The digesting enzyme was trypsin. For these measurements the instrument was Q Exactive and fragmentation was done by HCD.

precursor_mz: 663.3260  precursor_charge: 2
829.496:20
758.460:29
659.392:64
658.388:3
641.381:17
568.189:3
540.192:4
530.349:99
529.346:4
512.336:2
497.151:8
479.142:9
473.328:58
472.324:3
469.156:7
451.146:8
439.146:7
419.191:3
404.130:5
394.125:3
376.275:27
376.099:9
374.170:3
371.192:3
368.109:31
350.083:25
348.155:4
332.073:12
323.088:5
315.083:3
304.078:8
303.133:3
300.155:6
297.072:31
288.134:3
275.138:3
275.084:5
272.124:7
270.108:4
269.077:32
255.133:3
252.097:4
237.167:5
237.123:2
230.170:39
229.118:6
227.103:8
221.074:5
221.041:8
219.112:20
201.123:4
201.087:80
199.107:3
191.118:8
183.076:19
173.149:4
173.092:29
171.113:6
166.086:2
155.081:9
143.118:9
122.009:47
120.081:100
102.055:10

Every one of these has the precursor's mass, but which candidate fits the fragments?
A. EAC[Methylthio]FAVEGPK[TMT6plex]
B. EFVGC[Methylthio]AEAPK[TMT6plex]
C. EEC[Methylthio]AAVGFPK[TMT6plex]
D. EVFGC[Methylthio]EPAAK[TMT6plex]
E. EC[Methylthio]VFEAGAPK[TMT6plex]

It's A: EAC[Methylthio]FAVEGPK[TMT6plex]. Matches (b and y ions) = 10 for A, 2 for B, 2 for C, 2 for D and 2 for E.

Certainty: 99%
Fragment ions:
- a1, 102.055
- Imm-F, 120.081
- AV-CO internal, 143.118
- GP internal, 155.081
- AV internal, 171.113
- a2, 173.092
- b2-H2O, 183.076
- FA-CO internal, 191.118
- b2, 201.087
- VE-CO internal, 201.123
- FA internal, 219.112
- AC[Methylthio] internal, 221.041
- VE internal, 229.118
- cleaved tag, 230.170
- C[Methylthio]F-CO internal, 269.077
- C[Methylthio]F internal, 297.072
- AVE internal, 300.155
- b3-H2O, 332.073
- b3, 350.083
- AC[Methylthio]F internal, 368.109
- y1, 376.275
- AC[Methylthio]FA internal, 439.146
- a4, 469.156
- y2, 473.328
- b4-H2O, 479.142
- b4, 497.151
- y3-H2O, 512.336
- y3, 530.349
- a5, 540.192
- b5, 568.189
- y4-H2O, 641.381
- y4, 659.392
- y5, 758.460
- y6, 829.496